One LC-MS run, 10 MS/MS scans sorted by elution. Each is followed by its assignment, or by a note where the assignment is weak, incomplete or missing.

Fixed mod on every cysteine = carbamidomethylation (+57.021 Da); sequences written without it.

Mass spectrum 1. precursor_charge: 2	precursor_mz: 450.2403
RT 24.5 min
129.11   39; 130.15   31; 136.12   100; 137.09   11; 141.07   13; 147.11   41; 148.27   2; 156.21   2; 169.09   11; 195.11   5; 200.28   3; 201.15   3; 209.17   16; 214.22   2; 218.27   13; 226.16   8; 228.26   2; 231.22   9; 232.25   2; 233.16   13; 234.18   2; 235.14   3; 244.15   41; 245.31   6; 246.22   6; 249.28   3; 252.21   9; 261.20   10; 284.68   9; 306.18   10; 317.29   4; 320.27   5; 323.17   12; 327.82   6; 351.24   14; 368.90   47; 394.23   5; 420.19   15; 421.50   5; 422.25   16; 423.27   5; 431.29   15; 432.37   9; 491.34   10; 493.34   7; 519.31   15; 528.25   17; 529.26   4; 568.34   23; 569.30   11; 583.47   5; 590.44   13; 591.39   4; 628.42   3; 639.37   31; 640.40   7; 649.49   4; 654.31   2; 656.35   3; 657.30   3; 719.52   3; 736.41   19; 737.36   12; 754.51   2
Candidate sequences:
- YPAHNVAK (prob. 0.99)
Interpreted peaks:
y1: 147.11
y2: 218.27
y3: 317.29
y4: 431.29
y5: 568.34
y5++: 284.68
y6: 639.37
y6++: 320.27
y7: 736.41
y7++: 368.90
b2: 261.20
y1-H2O: 129.11
y2-NH3: 201.15
a2: 233.16
a6: 654.31
y5 iso1: 569.30
y6 iso1: 640.40

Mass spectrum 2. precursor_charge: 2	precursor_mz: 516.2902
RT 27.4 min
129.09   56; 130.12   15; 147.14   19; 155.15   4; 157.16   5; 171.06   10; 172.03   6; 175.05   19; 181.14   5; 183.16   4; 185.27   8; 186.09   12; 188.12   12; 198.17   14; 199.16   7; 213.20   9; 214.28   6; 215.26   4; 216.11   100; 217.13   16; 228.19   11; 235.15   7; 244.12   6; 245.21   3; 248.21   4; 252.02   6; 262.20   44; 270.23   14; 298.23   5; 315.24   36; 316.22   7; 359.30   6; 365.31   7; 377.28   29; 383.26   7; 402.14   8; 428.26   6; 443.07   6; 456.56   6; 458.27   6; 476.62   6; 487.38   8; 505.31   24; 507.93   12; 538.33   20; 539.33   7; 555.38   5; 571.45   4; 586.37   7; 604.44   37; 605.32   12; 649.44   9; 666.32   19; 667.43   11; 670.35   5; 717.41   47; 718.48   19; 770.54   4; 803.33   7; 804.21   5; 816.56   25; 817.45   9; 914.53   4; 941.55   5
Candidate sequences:
- KDAQITIDK (prob. 0.70)
- something else (prob. 0.30)
Interpreted peaks:
y1: 147.14
y2: 262.20
y6: 717.41
y6++: 359.30
b3: 315.24
y1-H2O: 129.09
y4-H2O: 458.27
y5-H2O: 571.45
b3-NH3: 298.23
b5-H2O: 538.33
a2: 216.11
y6 iso1: 718.48

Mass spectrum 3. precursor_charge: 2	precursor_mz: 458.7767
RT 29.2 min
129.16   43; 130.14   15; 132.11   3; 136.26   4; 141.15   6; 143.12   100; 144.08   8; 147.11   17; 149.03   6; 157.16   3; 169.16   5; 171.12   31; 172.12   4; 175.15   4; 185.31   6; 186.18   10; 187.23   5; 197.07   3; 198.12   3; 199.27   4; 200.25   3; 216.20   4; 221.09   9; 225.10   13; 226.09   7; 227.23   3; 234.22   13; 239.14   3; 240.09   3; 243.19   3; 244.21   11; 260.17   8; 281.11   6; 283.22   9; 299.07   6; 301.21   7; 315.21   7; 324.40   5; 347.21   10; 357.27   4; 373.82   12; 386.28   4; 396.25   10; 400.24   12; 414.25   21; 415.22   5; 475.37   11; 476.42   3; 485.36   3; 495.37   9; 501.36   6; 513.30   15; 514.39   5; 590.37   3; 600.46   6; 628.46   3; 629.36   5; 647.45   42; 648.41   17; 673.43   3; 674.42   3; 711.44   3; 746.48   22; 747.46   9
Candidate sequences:
- GLVGDKISK (prob. 0.98)
Interpreted peaks:
y1: 147.11
y2: 234.22
y3: 347.21
y4: 475.37
y5: 590.37
y6: 647.45
y7: 746.48
y7++: 373.82
b2: 171.12
y1-H2O: 129.16
y2-H2O: 216.20
y6-H2O: 629.36
a2: 143.12
a5: 414.25
y4 iso1: 476.42
y6 iso1: 648.41
y7 iso1: 747.46

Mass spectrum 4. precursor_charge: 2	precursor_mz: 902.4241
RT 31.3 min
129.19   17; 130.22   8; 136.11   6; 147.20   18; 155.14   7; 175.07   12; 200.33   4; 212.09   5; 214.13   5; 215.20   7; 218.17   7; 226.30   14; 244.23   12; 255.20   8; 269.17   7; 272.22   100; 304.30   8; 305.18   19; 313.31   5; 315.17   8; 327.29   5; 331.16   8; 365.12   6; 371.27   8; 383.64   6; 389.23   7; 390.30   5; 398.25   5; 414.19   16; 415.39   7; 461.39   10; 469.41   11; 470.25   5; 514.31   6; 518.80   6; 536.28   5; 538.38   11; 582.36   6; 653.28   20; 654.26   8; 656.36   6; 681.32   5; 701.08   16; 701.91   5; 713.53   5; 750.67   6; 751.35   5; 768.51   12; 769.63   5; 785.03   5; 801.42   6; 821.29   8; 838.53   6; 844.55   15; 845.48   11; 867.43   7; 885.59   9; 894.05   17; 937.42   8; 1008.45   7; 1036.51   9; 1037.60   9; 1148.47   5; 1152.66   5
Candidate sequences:
- ERHDDFHVSGYGVSAK (prob. 0.99)
Interpreted peaks:
y1: 147.20
y2: 218.17
y3: 305.18
y5: 461.39
y7: 681.32
y8: 768.51
y9: 867.43
b4: 538.38
b5: 653.28
b7: 937.42
b8: 1036.51
b12++: 701.08
y1-H2O: 129.19
y2-H2O: 200.33
b2-NH3: 269.17
a10: 1152.66
Imm-Y: 136.11
b5 iso1: 654.26
y8 iso1: 769.63

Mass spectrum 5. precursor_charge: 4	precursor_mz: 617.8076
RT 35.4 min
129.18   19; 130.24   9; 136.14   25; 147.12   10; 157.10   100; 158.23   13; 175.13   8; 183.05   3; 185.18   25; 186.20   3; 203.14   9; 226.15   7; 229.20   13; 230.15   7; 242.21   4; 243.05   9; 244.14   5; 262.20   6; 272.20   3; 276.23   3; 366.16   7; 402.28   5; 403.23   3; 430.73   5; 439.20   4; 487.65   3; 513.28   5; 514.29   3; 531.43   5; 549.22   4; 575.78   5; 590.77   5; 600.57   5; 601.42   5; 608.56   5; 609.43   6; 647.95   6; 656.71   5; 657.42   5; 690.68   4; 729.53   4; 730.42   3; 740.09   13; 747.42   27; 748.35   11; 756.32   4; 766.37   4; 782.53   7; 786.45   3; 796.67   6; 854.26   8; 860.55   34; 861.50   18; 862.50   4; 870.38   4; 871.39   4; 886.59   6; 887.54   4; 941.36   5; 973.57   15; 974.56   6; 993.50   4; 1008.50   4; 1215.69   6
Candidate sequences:
- AISDYM(ox)KDNAQNQLLESERVK (prob. 0.99)
Interpreted peaks:
y1: 147.12
y3: 402.28
y4: 531.43
y6: 747.42
y7: 860.55
y7++: 430.73
y8: 973.57
y10: 1215.69
y10++: 608.56
y15++: 886.59
b2: 185.18
b3: 272.20
y1-H2O: 129.18
y2-NH3: 229.20
b13-NH3++: 740.09
a2: 157.10
Imm-Y: 136.14
y8 iso1: 974.56

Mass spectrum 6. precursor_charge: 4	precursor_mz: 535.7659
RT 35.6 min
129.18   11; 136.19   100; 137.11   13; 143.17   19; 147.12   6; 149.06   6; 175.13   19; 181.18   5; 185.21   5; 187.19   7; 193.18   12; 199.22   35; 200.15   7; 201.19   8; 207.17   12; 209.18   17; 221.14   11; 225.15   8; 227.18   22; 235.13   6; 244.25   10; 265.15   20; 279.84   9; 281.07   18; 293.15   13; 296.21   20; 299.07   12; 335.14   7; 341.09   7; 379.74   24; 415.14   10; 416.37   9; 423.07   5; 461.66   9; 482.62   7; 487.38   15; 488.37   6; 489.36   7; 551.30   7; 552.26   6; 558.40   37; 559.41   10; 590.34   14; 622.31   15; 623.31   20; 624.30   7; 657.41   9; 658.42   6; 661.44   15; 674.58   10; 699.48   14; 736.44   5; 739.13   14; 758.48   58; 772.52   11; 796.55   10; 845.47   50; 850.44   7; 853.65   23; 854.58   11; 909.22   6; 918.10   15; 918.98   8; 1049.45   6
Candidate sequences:
- AAYENDEGRYAQDVAALKR (prob. 0.99)
Interpreted peaks:
y1: 175.13
y4: 487.38
y4++: 244.25
y5: 558.40
y5++: 279.84
y6: 657.41
y7: 772.52
y12++: 674.58
y13++: 739.13
y14++: 796.55
y15++: 853.65
y16++: 918.10
b2: 143.17
b8: 850.44
Imm-Y: 136.19
y4 iso1: 488.37
y5 iso1: 559.41

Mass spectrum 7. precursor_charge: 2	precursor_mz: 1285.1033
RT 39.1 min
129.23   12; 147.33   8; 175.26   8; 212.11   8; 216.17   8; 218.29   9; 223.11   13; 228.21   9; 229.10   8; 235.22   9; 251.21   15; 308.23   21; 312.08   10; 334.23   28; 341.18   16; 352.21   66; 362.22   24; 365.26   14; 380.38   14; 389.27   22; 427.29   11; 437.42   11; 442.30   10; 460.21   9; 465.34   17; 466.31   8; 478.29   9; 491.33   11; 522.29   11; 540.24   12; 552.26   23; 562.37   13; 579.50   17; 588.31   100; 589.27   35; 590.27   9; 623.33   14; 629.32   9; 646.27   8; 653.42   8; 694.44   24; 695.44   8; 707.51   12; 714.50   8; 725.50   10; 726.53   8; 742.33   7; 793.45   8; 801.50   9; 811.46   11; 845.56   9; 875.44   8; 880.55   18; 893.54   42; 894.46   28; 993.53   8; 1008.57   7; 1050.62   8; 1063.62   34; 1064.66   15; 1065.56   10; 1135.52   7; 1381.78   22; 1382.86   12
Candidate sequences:
- LTHLNYSFYGTTYDPAHPENTK (prob. 0.99)
Interpreted peaks:
y1: 147.33
y3: 362.22
y4: 491.33
y5: 588.31
y8: 893.54
y9: 1008.57
b3: 352.21
b4: 465.34
b5: 579.50
b6: 742.33
y1-H2O: 129.23
y8-H2O: 875.44
b3-H2O: 334.23
b5-NH3: 562.37
b7-H2O: 811.46
a4: 437.42
a6: 714.50
a7: 801.50
y6 or b6-NH3: 725.50
y5 iso1: 589.27
y8 iso1: 894.46

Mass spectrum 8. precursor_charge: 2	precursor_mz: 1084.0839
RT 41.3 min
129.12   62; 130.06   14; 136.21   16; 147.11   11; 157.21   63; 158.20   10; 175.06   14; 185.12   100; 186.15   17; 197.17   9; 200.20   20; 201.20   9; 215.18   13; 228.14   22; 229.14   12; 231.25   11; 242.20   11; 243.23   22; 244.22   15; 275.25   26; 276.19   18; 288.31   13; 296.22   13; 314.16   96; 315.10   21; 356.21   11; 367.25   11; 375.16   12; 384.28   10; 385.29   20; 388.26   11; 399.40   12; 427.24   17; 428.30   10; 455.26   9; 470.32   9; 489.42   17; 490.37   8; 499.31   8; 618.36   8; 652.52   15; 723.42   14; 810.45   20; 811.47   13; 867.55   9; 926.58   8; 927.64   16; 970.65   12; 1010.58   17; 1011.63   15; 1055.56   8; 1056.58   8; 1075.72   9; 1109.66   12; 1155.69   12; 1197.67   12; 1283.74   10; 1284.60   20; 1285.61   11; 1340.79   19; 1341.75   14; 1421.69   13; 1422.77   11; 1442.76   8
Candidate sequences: no peptide assigned

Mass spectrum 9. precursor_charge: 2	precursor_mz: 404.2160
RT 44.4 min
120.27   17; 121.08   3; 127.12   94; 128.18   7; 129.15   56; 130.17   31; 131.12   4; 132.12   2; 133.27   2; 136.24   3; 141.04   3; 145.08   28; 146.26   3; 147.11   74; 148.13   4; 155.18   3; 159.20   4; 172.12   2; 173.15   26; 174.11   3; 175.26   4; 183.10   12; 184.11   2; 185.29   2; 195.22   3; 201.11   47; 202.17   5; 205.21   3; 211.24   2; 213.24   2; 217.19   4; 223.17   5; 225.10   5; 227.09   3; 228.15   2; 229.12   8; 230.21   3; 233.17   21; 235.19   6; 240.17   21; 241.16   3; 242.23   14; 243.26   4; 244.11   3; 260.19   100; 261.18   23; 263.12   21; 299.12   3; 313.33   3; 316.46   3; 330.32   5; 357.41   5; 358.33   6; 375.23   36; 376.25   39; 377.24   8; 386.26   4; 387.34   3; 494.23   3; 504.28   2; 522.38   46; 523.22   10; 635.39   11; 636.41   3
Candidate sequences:
- GDLFDLK (prob. 0.40)
- GDIFDIK (prob. 0.40)
- something else (prob. 0.20)
Interpreted peaks, taking the likeliest candidate:
y1: 147.11
y2: 260.19
y3: 375.23
y4: 522.38
y5: 635.39
b2: 173.15
y1-H2O: 129.15
y2-H2O: 242.23
y4-H2O: 504.28
a2: 145.08
Imm-F: 120.27
y4 iso1: 523.22
y5 iso1: 636.41

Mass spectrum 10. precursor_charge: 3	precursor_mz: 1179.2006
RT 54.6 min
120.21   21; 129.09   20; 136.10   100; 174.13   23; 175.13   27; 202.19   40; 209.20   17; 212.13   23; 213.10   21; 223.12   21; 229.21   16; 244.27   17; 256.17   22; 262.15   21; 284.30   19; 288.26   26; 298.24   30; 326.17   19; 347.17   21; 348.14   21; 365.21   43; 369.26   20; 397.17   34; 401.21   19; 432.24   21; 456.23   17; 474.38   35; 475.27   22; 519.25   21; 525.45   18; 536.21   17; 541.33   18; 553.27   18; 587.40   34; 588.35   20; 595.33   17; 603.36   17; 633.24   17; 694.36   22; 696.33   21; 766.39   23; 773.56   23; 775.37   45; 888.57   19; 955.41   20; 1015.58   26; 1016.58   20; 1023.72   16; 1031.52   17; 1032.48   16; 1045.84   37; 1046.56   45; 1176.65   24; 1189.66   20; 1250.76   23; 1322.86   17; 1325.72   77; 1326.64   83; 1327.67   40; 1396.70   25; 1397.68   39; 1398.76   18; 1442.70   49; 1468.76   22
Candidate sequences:
- NSYGNNDEGSFGGFPDLCHAAPNVQNWLWLR (prob. 0.90)
Interpreted peaks:
y1: 175.13
y2: 288.26
y3: 474.38
y4: 587.40
y5: 773.56
y7: 1015.58
y10: 1325.72
y11: 1396.70
y17++: 1045.84
b2: 202.19
b3: 365.21
b5: 536.21
y3-H2O: 456.23
b3-H2O: 347.17
b5-NH3: 519.25
b6-NH3: 633.24
a2: 174.13
Imm-F: 120.21
Imm-Y: 136.10
y7 iso1: 1016.58

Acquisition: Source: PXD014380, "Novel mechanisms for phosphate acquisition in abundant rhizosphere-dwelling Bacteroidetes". The sample was prepared from Flavobacterium sp. 316. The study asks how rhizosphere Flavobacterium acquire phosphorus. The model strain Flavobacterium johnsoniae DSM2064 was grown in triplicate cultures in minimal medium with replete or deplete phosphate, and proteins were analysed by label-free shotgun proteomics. Cultures in Minimal A medium (glucose) with 1.4 mM or 50 µM KH2PO4, harvested mid-exponential (~18 h); tryptic peptides, nanoLC reversed phase C18 (PepMap), Orbitrap Fusion, HCD with ion trap MS2, label-free quantification (MaxQuant). Conditions of this sample: strain: DSM2064 (UW101); treatment: phosphate replete; dose: 1.4 mM KH2PO4; medium: Minimal A medium with glucose. The enzyme used for digestion was trypsin. Spectrometer: Orbitrap Fusion ETD. Fragment m/z values are accurate only to about 0.5.